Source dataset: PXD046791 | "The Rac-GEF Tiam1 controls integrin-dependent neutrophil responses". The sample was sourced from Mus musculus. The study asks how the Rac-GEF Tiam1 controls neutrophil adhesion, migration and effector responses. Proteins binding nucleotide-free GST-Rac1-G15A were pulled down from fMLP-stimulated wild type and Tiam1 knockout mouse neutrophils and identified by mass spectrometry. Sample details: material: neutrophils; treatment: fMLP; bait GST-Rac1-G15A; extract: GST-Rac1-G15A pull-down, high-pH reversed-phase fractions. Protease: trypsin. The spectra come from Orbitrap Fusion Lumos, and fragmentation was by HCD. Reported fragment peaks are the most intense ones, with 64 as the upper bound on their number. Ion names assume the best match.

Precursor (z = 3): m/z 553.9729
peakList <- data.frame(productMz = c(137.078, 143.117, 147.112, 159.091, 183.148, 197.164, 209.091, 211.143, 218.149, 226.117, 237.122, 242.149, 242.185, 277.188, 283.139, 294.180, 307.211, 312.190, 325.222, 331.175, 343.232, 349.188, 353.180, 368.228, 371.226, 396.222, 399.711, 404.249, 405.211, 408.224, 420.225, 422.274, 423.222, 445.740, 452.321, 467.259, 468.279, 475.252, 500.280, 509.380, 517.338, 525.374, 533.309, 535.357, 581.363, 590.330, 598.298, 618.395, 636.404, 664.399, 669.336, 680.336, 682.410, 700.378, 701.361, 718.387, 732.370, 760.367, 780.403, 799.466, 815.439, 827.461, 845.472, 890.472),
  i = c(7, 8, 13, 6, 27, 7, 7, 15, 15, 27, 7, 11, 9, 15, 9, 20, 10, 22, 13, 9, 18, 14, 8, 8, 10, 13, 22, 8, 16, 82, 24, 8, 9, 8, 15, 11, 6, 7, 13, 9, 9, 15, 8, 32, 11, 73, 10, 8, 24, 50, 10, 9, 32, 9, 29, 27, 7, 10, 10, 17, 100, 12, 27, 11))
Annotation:
mz,ion
147.11,y1 +K
218.15,y2 +A
349.19,y3 +M
420.23,y4 +A
533.31,y5 +L
590.33,y6 +G
718.39,y7 +Q
815.44,y8 +P
408.22,y8²⁺
242.19,b2 +KL
343.23,b3 +T
277.19,b5²⁺ +PI
682.41,b6 +T(fo)
845.47,b7 +Y
331.18,y3-H2O
701.36,y7-NH3
399.71,y8-NH3²⁺
325.22,b3-H2O
422.27,b4-H2O
535.36,b5-H2O
664.40,b6-H2O
827.46,b7-H2O
183.15,int PI-CO
211.14,int PI
226.12,int PQ
242.15,int GLA
283.14,int PQG
294.18,int LTP-H2O
312.19,int LTP
396.22,int PQGL
467.26,int PQGLA
598.30,int PQGLAM
Candidate: KLTPIT(fo)YPQGLAMAK - about even, 60% or KLT(fo)PITYPQGLAMAK - less likely, 15% or (fo)-KLTPITYPQGLAMAK - less likely, 5%
Same sequence; the site is what is uncertain.
Precursor neutral mass: 1658.897 Da